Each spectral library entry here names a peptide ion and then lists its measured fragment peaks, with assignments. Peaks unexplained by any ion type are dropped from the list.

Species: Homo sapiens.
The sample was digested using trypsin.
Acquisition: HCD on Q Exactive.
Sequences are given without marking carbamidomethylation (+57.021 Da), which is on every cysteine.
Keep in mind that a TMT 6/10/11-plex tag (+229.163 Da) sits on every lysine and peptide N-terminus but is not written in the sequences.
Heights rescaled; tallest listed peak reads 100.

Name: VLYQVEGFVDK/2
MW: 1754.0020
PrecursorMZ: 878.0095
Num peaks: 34
120.081 3 imm. F
136.076 6 imm. Y
230.170 100 tag ion
292.130 3 internal-YQ
301.244 39 a1
329.239 57 b1
376.276 68 y1
405.214 3 internal-LYQ
414.328 3 a2
442.323 47 b2
474.275 2 y2-NH3
491.303 18 y2
577.392 8 a3
590.372 9 y3
605.387 26 b3
705.448 9 a4
733.445 34 b4
737.442 3 y4
794.462 21 y5
804.516 2 a5
832.512 13 b5
869.497 3 prec-NH3^2+
905.493 2 y6-H2O
923.501 9 y6
961.557 11 b6
1018.576 5 b7
1022.567 10 y7
1133.608 3 y8-NH3
1150.627 2 y8
1165.646 2 b8
1166.648 3 b8 iso1
1313.698 8 y9
1379.742 7 b10
1426.773 7 y10
Confidence in the match: very high, 99%

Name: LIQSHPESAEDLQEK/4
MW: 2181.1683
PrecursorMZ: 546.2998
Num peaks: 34
199.108 7 internal-PE-CO
227.103 12 internal-PE
230.170 44 tag ion
244.157 5 y2-H2O^2+
296.124 6 internal-PES-H2O
308.187 11 y3-H2O^2+
314.135 11 internal-PES
315.259 5 a1
343.254 12 b1
376.275 100 y1
385.172 5 internal-PESA
395.742 5 b5-H2O^2+
404.748 13 b5^2+
456.338 11 b2
487.308 13 y2-H2O
505.318 63 y2
514.214 6 internal-PESAE
517.795 27 b7^2+
552.306 22 b8-H2O^2+
561.311 17 b8^2+
584.397 17 b3
587.825 14 b9-H2O^2+
596.829 10 b9^2+
616.350 30 y3-NH3
629.241 22 internal-PESAED
633.377 15 y3
653.420 6 b4-H2O
661.351 16 b10^2+
671.429 32 b4
709.858 5 b11-H2O^2+
718.864 42 b11^2+
780.493 20 a5
790.477 9 b5-H2O
808.487 43 b5
Confidence in the match: very high, 99%

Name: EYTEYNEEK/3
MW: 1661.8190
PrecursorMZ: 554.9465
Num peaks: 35
136.076 94 imm. Y
213.087 2 internal-TE-H2O
216.098 2 internal-NE-CO
226.082 7 internal-NE-H2O
230.170 66 tag ion
231.098 2 internal-TE
244.093 2 internal-NE
244.157 2 y2-H2O^2+
247.107 12 internal-YT-H2O
265.117 2 internal-YT
278.114 7 internal-YN
331.218 13 a1
359.213 47 b1
359.247 2 y1-NH3
376.276 100 y1
487.308 13 y2-H2O
494.282 13 a2
505.318 52 y2
522.276 40 b2
595.329 8 a3
605.313 30 b3-H2O
616.350 11 y3-H2O
623.324 37 b3
634.361 25 y3
724.372 31 a4
730.390 2 y4-H2O
731.376 11 y4-NH3
734.358 14 b4-H2O
748.404 11 y4
752.367 76 b4
887.433 7 a5
894.439 3 y5-NH3
897.422 2 b5-H2O
915.429 9 b5
1029.474 2 b6
Confidence in the match: very high, 99%

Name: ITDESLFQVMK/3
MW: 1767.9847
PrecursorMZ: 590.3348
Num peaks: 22
120.081 91 imm. F
230.170 54 tag ion
276.134 16 internal-FQ
315.259 9 a1
343.254 14 b1
376.276 86 y1
444.303 7 b2
507.316 100 y2
559.329 41 b3
606.385 49 y3
660.376 7 a4
688.371 36 b4
717.417 15 y4-NH3
734.443 16 y4
747.405 15 a5
757.393 50 b5-H2O
775.404 80 b5
860.493 20 a6
870.478 14 b6-H2O
881.513 4 y5
888.488 50 b6
1035.557 12 b7
Confidence in the match: very high, 99%

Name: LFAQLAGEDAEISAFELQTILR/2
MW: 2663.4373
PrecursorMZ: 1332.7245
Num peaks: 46
120.081 2 imm. F
175.119 16 y1
187.072 2 internal-GE
230.170 69 tag ion
242.150 2 internal-QL
271.178 3 y2-NH3
288.204 7 y2
315.260 38 a1
316.115 2 internal-EDA
343.255 68 b1
373.135 3 internal-AGED
401.286 2 y3
462.328 11 a2
490.323 63 b2
502.337 3 y4
533.365 10 a3
561.360 50 b3
630.393 7 y5
661.424 23 a4
689.419 100 b4
743.480 16 y6
774.508 11 a5
802.505 47 b5
873.541 24 b6
930.563 4 b7
1019.588 7 y8
1059.604 9 b8
1090.624 9 y9
1174.629 18 b9
1177.661 19 y10
1245.666 4 b10
1290.745 12 y11
1324.219 11 prec-NH3^2+
1374.719 13 b11
1401.778 3 y12-H2O
1419.777 8 y12
1490.826 39 y13
1605.852 14 y14
1734.888 4 y15
1791.905 22 y16
1862.959 19 y17
1863.958 26 y17 iso1
1976.033 12 y18
2104.098 4 y19
2175.133 7 y20
2322.178 3 y21
Confidence in the match: very high, 99%